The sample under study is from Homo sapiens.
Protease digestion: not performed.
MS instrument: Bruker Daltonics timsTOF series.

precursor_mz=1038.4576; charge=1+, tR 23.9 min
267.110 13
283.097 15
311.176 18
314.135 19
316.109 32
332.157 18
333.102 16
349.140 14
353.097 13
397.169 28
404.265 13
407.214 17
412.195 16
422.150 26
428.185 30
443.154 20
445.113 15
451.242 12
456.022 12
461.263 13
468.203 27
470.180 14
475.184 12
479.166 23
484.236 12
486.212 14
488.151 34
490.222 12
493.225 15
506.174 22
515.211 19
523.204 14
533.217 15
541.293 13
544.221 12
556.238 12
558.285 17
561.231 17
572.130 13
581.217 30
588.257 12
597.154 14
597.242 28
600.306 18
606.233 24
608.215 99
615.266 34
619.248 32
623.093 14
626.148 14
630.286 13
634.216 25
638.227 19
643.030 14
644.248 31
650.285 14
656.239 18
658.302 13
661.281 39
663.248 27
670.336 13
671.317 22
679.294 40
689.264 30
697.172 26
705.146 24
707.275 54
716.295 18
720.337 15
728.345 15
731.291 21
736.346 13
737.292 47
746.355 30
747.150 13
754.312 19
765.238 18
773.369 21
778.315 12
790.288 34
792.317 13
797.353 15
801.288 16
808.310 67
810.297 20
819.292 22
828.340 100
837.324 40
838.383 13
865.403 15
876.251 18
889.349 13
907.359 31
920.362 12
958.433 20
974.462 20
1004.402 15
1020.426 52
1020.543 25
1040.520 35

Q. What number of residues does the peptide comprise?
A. The peptide is 9 residues long.

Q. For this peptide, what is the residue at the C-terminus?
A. Leucine or isoleucine [L/I].

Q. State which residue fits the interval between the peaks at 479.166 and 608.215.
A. For a gap of 129.049, the match is glutamate (E), with residue mass 129.043.

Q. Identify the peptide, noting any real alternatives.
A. YEEGEVEAL, very high

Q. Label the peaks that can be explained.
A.
- 746.355: y7
- 422.150: b3
- 479.166: b4
- 608.215: b5
- 707.275: b6
- 907.359: b8
- 728.345: y7-H2O
- 689.264: b6-H2O
- 889.349: b8-H2O
- 679.294: a6
- 1020.426: p-H2O

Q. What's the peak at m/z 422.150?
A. The ion b3 accounts for m/z 422.150: the first 3 residues (YEE), charge 1+.